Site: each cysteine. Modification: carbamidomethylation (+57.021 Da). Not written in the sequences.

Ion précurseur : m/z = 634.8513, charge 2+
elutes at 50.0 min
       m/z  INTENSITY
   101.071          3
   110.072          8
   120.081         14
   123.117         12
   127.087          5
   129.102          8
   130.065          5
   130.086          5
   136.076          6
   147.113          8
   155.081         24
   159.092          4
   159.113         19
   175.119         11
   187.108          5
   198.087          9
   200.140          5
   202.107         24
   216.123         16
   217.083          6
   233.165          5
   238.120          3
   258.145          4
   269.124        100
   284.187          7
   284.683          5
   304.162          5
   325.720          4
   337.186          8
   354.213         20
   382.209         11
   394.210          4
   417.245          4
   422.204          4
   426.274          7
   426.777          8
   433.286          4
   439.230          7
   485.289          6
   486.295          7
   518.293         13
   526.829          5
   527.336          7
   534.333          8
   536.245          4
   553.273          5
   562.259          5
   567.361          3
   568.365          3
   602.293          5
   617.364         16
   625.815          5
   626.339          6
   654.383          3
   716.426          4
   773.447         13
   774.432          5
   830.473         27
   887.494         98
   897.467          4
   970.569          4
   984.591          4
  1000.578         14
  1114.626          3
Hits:
- [Delta:H(2)C(2)]-AGNLGGGVVTIER (confidence 85%)
Modified residues: an acetaldehyde adduct on the N-terminus
Theoretical neutral mass: 1267.6884 Da
Bonds covered: 11 of 12
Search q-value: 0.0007
Organism: Mus musculus
Neutral mass: 1267.688 Da
Residues whose order the peaks leave open: A1-G2
Assigned peaks: 127.087 -> a2, 155.081 -> b2, 175.119 -> y1, 269.124 -> b3, 304.162 -> y2, 354.213 -> a4, 382.209 -> b4, 417.245 -> y3, 422.204 -> b5-NH3, 439.230 -> b5, 518.293 -> y4, 536.245 -> b7-NH3, 553.273 -> b7, 617.364 -> y5, 626.339 -> p-NH3++, 716.426 -> y6, 773.447 -> y7, 830.473 -> y8, 887.494 -> y9, 1000.578 -> y10, 1114.626 -> y11

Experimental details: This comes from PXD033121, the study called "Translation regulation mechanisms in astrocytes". Sample organism: Mus musculus. Protein cleavage by trypsin. The mass spectrometer used was Q Exactive HF, with HCD as the fragmentation method.